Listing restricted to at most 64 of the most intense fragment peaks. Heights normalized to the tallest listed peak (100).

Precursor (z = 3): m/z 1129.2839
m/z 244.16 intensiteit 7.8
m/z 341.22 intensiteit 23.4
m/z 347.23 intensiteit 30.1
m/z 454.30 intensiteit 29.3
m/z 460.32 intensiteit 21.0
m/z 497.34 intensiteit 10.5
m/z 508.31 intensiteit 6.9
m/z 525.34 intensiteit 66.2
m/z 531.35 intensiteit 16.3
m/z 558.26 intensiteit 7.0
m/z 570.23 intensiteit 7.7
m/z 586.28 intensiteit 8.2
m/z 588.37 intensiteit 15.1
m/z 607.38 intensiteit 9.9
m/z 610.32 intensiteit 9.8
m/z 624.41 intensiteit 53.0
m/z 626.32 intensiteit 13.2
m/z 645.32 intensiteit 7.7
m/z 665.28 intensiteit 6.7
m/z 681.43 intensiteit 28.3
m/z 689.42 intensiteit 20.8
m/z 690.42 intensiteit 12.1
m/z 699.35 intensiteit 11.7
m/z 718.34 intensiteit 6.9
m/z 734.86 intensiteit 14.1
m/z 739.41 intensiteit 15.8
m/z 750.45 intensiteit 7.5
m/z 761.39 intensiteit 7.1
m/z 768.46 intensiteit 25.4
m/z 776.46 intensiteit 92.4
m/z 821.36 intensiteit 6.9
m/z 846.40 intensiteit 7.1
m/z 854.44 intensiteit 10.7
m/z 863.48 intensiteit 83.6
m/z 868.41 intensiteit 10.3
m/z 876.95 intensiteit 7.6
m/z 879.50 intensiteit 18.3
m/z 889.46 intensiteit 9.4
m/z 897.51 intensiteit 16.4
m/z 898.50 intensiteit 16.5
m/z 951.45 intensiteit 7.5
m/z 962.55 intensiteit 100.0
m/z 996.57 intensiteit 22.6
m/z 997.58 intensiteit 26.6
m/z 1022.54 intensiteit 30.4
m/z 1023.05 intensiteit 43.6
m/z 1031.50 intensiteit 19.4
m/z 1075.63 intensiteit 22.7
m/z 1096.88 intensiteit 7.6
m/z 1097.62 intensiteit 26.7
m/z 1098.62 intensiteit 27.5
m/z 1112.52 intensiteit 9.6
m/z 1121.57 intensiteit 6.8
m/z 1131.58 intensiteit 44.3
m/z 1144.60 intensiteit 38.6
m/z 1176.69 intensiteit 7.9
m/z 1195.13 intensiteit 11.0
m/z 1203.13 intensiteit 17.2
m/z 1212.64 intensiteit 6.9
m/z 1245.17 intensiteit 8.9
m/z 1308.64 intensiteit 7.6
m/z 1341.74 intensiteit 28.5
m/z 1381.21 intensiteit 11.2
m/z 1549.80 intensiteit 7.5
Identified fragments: 341.22 -> b3+, 347.23 -> y3+, 454.30 -> b4+, 460.32 -> y4+, 508.31 -> b5-NH3+, 525.34 -> b5+, 531.35 -> y5+, 588.37 -> y6+, 607.38 -> b6-NH3+, 624.41 -> b6+, 681.43 -> b7+, 689.42 -> y7+, 750.45 -> b8-H2O+, 768.46 -> b8+, 776.46 -> y8+, 863.48 -> y9+, 879.50 -> b9-H2O+, 889.46 -> y17++, 897.51 -> b9+, 898.50 -> b9+ 13C, 962.55 -> y10+, 996.57 -> b10+, 997.58 -> b10+ 13C, 1023.05 -> y20++, 1075.63 -> y11+, 1097.62 -> b11+, 1098.62 -> b11+ 13C, 1176.69 -> y12+, 1245.17 -> y24++, 1341.74 -> b13+, 1549.80 -> y15+
Peptide: NILLAVGSEVTPFPGIDIDEETIVSSTGALSLK (0.90)
Molecular formula: C151H249N35O52
Monoisotopic mass: 3384.7916 Da
Precursor mass error: +11.3 ppm
Matched intensity: 69%
Bonds covered: 22 of 32
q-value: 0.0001
Precursor neutral mass: 3384.830 Da
Residues the ladder does not order: N1-L3, P12-F13, P14-I16, D17-I18, D19-E21, S31-K33

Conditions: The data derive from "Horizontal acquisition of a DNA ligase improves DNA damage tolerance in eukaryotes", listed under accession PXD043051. The analysed material came from Adineta vaga. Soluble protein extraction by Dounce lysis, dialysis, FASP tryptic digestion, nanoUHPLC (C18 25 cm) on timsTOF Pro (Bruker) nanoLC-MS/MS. Sample conditions: material: whole animal soluble protein extract. Enzymatic digestion was performed using trypsin. Which instrument? timsTOF Pro.